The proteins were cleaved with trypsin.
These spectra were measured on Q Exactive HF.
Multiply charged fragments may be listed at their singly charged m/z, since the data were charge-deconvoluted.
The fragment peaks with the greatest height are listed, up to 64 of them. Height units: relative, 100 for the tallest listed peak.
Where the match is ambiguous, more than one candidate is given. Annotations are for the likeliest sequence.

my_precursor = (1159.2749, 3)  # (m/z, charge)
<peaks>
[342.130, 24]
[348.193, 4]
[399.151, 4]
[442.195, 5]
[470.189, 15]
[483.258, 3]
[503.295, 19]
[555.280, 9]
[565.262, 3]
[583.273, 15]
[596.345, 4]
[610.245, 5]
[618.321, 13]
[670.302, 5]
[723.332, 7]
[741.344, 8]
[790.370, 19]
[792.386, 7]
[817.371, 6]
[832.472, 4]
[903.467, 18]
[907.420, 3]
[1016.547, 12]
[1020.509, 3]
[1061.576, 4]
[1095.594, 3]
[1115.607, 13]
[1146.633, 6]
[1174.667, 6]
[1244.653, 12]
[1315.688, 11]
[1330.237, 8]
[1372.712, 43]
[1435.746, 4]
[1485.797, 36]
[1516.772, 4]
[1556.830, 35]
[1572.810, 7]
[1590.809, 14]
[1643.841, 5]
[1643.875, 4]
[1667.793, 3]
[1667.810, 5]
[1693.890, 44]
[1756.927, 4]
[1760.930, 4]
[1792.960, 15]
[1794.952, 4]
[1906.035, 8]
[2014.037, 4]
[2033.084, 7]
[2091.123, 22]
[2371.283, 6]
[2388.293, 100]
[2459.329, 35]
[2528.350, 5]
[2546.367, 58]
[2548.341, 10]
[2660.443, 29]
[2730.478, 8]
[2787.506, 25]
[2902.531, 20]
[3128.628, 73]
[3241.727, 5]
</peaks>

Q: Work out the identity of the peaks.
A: 503.295 = y(5) | 618.321 = y(6) | 790.370 = y(8) | 1016.547 = y(10) | 1115.607 = y(11) | 1244.653 = y(12) | 1315.688 = y(13) | 1372.712 = y(14) | 1485.797 = y(15) | 1556.830 = y(16) | 1693.890 = y(17) | 1792.960 = y(18) | 1906.035 = y(19) | 2091.123 = y(21) | 1095.594 = y(22)^2 | 2388.293 = y(24) | 2459.329 = y(25) | 2546.367 = y(26) | 1330.237 = y(27)^2 | 2730.478 = y(28) | 2787.506 = y(29) | 2902.531 = y(30) | 3128.628 = y(32) | 3241.727 = y(33) | 348.193 = b(3) | 817.371 = b(8) | 2371.283 = y(24)-NH3 | 2528.350 = y(26)-H2O | 342.130 = int(PED) | 399.151 = int(PEDG) | 470.189 = int(PEDGA) | 483.258 = int(PTVGQ) | 583.273 = int(PEDGAL) | 596.345 = int(PTVGQI)

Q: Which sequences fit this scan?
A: YALPEDGALSAPTVGQIVHALGAEVLLGDDSGLAR (0.99)

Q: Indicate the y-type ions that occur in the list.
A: y5, y6, y8, y10, y11, y12, y13, y14, y15, y16, y17, y18, y19, y21, y22, y24, y25, y26, y27, y28, y29, y30, y32 and y33.

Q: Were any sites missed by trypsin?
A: Count: 0.